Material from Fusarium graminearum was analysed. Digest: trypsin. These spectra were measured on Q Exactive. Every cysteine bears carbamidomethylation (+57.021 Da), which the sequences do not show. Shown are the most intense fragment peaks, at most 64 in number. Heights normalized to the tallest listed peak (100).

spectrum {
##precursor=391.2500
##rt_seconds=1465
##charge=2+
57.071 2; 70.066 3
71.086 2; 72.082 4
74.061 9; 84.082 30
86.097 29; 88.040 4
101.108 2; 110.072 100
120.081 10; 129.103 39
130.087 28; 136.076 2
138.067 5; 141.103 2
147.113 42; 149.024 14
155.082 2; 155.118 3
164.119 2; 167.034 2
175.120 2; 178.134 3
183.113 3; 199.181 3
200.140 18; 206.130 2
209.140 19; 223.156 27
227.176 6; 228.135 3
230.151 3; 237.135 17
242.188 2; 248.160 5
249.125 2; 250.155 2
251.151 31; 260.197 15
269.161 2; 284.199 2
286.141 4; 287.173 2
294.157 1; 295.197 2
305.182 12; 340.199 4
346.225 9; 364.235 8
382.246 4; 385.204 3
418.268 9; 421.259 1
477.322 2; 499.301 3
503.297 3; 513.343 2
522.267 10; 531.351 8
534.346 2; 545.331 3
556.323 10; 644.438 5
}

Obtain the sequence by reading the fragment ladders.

In neutral form, the 2+ precursor at m/z 391.2500 has a mass of 780.485 Da.

y-ion ladder, read starting at the C-terminus, from H2O plus a proton (19.018):
y1 147.113: +128.095 = K
y2 248.160: +101.047 = T
y3 305.182: +57.022 = G
y4 418.268: +113.086 = L/I
y5 531.351: +113.083 = L/I
y6 644.438: +113.087 = L/I
What is left from the last y ion to MH+: 137.05 = H

b series | from N-terminus | start H+ (1.007):
b2 251.151: +250.144 = a mass that would fit H + L/I
b3 364.235: +113.084 = L/I
b4 477.322: +113.087 = L/I
b5 534.346: +57.024 = G
Between the last b ion and the whole peptide (MH+ - H2O): 229.14 = a mass that would fit K + T

The matched sequence, HLLLGTK, has a theoretical mass of 780.486 Da. The ladders do not distinguish L from I.

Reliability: near certain, 99%
Matched peaks: 74.06 imm T; 84.08 imm K-NH3; 86.10 imm L/I; 101.11 imm K; 110.07 imm H; 129.10 y(1)-H2O; 130.09 y(1)-NH3; 147.11 y(1); 199.18 int(LL-CO); 223.16 a(2); 227.18 int(LL); 230.15 y(2)-H2O; 248.16 y(2); 251.15 b(2); 284.20 int(LLG); 287.17 y(3)-H2O; 305.18 y(3); 346.23 b(3)-H2O; 364.24 b(3); 382.25 p-H2O++; 418.27 y(4); 477.32 b(4); 513.34 y(5)-H2O; 531.35 y(5); 534.35 b(5); 644.44 y(6)